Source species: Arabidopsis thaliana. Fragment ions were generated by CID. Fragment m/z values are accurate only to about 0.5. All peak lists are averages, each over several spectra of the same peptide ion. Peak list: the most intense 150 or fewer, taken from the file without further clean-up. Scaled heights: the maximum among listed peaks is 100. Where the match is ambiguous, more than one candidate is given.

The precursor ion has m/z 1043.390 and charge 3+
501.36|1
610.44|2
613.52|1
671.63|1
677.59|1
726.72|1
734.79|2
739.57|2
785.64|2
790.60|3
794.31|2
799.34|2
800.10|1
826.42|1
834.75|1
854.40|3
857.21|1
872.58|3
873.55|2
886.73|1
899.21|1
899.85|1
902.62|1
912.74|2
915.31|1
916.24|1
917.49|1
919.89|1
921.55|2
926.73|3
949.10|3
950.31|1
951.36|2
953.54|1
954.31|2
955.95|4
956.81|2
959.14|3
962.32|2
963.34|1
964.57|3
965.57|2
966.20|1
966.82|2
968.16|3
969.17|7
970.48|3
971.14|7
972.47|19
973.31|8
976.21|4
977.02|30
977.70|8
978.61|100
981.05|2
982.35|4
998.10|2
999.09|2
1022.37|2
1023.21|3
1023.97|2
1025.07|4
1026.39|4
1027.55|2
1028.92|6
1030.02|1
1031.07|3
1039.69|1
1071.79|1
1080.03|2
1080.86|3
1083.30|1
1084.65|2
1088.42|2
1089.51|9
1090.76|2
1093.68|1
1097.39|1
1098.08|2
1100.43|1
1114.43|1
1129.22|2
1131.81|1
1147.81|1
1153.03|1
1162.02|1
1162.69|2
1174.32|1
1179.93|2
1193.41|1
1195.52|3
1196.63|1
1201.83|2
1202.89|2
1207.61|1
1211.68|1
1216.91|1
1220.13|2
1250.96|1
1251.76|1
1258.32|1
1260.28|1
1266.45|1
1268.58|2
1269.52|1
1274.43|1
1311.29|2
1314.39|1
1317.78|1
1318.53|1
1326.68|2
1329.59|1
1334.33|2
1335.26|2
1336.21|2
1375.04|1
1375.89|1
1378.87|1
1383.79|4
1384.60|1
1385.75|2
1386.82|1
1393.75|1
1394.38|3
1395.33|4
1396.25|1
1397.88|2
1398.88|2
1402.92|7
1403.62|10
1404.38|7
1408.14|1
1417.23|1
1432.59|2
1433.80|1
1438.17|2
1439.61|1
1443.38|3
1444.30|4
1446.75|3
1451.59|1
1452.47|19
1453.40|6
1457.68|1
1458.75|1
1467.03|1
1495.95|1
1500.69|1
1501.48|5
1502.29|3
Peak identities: 1088.42 y17^2, 1195.52 y19^2 +DV, 1432.59 y23^2, 955.95 y16-H3PO4^2, 1268.58 y21-H3PO4^2, 1452.47 y24-H3PO4^2, 1022.37 b9-H3PO4
Putative peptide: [+28.0313]-VHDDDEDVS[+79.9663]SEDEN[+0.9840]ETHNS[+79.9663]NAVYYK[+28.0313] [very low, 35%]; alternatively [+28.0313]-VHDDDEDVS[+79.9663]S[+79.9663]EDENETHNSN[+0.9840]AVYYK[+28.0313] [very low, 20%]; alternatively [+28.0313]-VHDDDEDVS[+79.9663]SEDENETHN[+0.9840]S[+79.9663]NAVYYK[+28.0313] [very low, 10%]; alternatively [+28.0313]-VHDDDEDVS[+79.9663]SEDENETHNS[+79.9663]N[+0.9840]AVYYK[+28.0313] [very low, 10%]
The peaks do not settle the modification site.